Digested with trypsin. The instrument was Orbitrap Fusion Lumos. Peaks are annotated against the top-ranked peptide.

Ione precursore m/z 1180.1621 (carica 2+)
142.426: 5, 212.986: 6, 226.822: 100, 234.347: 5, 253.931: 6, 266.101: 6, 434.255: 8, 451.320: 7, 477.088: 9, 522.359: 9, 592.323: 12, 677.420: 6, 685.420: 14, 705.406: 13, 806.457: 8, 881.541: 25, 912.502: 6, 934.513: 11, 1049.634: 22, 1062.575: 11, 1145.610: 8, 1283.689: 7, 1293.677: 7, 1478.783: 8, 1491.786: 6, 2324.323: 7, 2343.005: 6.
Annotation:
mz,ion
434.26,b1
451.32,y1
522.36,y2
592.32,b3
685.42,y3
705.41,b4
806.46,b5
881.54,y5
934.51,b7
1049.63,y7
1062.58,b9
1145.61,b10-H2O
1478.78,b13
Likeliest peptide: (+304.21)-EASLTGAGATFPAPVYAK(+304.21) (very high)
Chemical formula: C96[13C]14H173N21[15N]4O31
Backbone bonds with an ion: 11 of 17
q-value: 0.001
Specificity: one end was not made by the enzyme